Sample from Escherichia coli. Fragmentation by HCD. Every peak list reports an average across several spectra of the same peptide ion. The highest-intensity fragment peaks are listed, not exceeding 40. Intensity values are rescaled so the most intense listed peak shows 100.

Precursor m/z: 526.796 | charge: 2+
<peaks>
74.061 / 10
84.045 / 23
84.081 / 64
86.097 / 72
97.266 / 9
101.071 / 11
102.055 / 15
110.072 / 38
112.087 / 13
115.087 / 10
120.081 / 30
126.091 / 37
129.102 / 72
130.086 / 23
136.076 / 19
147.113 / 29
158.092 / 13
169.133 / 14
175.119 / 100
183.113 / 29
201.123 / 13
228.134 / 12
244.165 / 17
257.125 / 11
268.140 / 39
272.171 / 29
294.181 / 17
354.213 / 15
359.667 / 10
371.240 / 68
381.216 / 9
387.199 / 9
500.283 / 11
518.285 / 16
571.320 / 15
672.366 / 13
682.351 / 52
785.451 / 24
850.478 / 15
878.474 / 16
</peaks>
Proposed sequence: Q[Gln->pyro-Glu]RLTAEPVR, probability 0.99
Modifications: cyclisation to pyroglutamate on Q1; Molecular formula: C45H77N15O14; Theoretical neutral mass: 1051.5774 Da; Intensity explained: 51%; Cleavages seen: 6 of 8; Species: Escherichia coli
Fragment ions:
ion	m/z
immonium T	74.061
a1	84.045
immonium L/I	86.097
immonium E	102.055
immonium R-NH3	112.087
y1-NH3	158.092
y1	175.119
b2	268.140
y3-NH3	354.213
y3	371.240
y4	500.283
precursor-NH3(2+)	518.285
y5	571.320
y6	672.366
b6	682.351
y7	785.451
a8	850.478
b8	878.474